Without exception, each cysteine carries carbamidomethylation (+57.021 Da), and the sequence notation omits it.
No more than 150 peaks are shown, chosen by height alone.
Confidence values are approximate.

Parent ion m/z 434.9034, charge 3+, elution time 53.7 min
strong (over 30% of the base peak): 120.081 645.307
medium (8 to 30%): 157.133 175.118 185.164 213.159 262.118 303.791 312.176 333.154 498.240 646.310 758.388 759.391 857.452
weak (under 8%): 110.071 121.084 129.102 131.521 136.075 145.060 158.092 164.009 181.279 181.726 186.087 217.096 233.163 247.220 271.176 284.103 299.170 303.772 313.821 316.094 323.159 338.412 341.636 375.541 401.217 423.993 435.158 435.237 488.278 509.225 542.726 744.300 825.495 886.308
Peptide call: FNALVIFGEHR
Match confidence: 99%
Other possibilities: none found
Mods: none; Molecular formula: C61H91N17O15; Precursor mass error: +0.2 ppm; Matched intensity: 65%; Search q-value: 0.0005; Protein: Dipeptidyl peptidase 2-like (LOC116302681, A0A6P8ILP8); Residues: 89-99; Measured neutral mass: 1301.688 Da
Fragment matches: H immonium 110.071 | F immonium 120.081 | F immonium 13C 121.084 | y1-NH3 158.092 | y1 175.118 | internal LV-CO 185.164 | internal NA 186.087 | internal LV 213.159 | b2 262.118 | internal NAL 299.170 | y2 312.176 | y5++ 323.159 | b3 333.154 | y4 498.240 | y5 645.307 | y5 13C 646.310 | y6 758.388 | y6 13C 759.391 | y7 857.452

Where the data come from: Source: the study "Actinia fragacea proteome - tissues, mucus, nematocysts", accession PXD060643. Sample from Actinia fragacea. Conditions of this sample: extract: SDT buffer protein extract, trypsin digest. Protein digestion was performed with trypsin. Fragment spectra were generated by HCD and measured on Q Exactive HF.